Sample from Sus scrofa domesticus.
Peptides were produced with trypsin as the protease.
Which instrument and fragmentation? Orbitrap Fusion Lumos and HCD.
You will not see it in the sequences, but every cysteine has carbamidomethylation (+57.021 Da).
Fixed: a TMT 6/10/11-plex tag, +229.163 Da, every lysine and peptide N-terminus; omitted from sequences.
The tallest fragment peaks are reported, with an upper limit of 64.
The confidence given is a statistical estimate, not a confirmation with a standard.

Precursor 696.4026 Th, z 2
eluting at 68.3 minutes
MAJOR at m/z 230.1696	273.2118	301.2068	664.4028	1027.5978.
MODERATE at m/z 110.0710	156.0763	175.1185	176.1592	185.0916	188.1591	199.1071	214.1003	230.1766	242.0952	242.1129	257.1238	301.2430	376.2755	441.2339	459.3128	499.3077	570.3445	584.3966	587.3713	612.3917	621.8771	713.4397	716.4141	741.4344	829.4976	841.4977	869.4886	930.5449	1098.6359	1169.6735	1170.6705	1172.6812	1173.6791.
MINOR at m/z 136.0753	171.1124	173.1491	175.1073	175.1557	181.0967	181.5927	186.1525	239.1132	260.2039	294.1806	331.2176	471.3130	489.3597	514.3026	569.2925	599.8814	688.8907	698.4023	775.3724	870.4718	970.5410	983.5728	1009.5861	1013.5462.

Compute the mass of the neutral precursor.
Computed: 1390.791 Da. Method: (m/z − 1.00728) × 2.

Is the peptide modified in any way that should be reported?
Yes, the peptide is modified: oxidation on M7.

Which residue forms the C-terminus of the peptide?
Lysine, i.e. K.

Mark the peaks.
y1: 376.2755
b1: 301.2068
b3: 499.3077
b4: 612.3917
b5: 741.4344
b6: 869.4886
y2-CH4SO: 459.3128
y3-CH4SO: 587.3713
y4-CH4SO: 716.4141
y5-CH4SO: 829.4976
y6-CH4SO: 930.5449
y7-CH4SO: 1027.5978
a1: 273.2118
a3: 471.3130
a4: 584.3966
a5: 713.4397
a6: 841.4977
precursor-CH4SO^2+: 664.4028
PTIE internal: 441.2339
PTIEQ internal: 569.2925
tag ion: 230.1696

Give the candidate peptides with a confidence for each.
APTIEQM(+15.99)K
Match probability: 99%

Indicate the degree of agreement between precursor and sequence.
The calculated m/z is 696.4021, so the error is +0.8 ppm.

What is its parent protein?
Mitogen-activated protein kinase (A0A4X1V284), residues 300 to 307 (other genes whose proteins hold it: 15).

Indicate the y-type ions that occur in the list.
y1.